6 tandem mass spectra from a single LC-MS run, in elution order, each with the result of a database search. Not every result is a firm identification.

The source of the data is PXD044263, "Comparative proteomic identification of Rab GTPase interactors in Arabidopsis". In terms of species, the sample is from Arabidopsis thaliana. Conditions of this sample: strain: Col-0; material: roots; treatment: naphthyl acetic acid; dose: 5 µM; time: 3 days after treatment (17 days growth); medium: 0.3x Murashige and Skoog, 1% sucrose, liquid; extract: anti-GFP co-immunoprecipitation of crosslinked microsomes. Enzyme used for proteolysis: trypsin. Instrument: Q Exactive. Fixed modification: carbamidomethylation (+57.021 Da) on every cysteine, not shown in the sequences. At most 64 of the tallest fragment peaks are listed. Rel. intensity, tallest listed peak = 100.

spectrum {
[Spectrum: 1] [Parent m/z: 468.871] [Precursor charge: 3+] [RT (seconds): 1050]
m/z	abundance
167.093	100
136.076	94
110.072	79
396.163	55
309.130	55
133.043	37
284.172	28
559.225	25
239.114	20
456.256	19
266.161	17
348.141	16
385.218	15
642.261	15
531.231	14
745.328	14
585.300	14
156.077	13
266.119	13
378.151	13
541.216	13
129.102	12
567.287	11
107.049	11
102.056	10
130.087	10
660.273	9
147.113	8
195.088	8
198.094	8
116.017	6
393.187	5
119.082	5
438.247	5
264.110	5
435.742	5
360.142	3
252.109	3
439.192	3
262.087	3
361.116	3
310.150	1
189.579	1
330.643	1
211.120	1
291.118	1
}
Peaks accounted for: none made
Ranked matches: unidentified

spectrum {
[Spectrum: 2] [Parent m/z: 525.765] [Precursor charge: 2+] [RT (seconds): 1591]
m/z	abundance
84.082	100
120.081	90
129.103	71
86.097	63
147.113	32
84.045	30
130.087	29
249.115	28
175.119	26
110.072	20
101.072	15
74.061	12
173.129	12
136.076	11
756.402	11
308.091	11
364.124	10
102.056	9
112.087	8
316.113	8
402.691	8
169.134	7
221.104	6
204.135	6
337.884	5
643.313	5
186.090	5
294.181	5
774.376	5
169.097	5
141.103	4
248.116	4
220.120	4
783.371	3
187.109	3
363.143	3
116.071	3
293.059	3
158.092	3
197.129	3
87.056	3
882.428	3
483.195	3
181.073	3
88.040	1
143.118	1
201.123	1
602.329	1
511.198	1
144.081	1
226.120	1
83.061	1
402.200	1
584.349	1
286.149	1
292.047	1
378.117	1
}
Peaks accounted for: none made
Ranked matches: unassigned

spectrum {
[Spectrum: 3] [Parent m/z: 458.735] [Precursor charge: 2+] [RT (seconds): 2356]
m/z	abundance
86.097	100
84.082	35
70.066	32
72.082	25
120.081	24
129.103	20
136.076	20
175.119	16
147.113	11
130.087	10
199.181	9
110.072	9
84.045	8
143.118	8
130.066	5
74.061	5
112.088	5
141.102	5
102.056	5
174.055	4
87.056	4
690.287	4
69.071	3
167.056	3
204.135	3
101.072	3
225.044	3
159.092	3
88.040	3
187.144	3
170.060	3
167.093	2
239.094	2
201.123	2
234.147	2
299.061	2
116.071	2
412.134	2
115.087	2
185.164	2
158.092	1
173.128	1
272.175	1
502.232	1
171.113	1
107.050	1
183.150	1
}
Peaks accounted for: none made
Ranked matches: unknown

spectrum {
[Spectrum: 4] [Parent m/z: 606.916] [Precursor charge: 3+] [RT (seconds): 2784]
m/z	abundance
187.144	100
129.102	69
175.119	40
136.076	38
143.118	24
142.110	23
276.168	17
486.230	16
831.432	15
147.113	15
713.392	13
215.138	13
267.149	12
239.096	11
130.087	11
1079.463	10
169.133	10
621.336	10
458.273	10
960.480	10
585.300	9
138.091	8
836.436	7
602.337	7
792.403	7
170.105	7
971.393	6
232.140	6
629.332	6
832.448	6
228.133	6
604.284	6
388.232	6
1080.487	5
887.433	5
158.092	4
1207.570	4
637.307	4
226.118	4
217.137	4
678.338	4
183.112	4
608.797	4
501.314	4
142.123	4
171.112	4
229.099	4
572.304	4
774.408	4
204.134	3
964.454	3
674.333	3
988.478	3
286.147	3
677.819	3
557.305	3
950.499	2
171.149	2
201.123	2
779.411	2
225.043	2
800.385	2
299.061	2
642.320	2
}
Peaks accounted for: none made
Ranked matches: no reliable match

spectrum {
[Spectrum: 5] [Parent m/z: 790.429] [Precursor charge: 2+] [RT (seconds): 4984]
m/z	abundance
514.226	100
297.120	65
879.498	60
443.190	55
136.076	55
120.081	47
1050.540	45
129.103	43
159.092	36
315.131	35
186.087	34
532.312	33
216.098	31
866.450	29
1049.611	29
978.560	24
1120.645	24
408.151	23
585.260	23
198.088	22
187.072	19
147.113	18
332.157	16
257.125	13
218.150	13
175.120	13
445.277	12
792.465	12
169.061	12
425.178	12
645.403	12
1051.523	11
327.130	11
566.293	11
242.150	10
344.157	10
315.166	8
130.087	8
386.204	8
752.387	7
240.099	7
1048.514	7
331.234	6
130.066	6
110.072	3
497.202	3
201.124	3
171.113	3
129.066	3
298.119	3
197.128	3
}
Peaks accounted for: none made
Ranked matches: none found

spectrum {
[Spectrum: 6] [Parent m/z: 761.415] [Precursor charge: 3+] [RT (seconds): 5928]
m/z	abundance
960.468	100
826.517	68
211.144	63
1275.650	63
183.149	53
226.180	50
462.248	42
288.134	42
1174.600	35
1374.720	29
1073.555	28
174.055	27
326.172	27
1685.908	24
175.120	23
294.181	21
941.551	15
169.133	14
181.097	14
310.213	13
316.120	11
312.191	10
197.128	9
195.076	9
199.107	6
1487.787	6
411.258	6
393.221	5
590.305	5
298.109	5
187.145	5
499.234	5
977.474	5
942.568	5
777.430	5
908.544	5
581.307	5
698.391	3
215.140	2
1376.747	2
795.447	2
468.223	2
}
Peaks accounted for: none made
Ranked matches: no reliable match